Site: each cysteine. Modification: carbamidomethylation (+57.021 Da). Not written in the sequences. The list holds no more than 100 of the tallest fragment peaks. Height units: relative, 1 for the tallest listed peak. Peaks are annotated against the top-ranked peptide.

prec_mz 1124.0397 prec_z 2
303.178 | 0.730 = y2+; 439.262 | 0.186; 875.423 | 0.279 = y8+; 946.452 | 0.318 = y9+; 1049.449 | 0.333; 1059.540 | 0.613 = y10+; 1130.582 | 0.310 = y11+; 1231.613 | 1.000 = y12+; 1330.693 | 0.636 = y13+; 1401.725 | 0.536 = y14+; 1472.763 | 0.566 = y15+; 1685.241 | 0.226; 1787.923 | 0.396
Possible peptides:
* TGTAEADEAAVTALADLTGADQR (0.90)
PTMs: none; Share of listed intensity explained: 81%; Bonds covered: 9 of 22

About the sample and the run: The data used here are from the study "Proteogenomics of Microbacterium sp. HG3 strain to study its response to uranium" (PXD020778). The sample derives from Microbacterium sp. The proteins were cleaved with trypsin. Recorded on Q Exactive HF.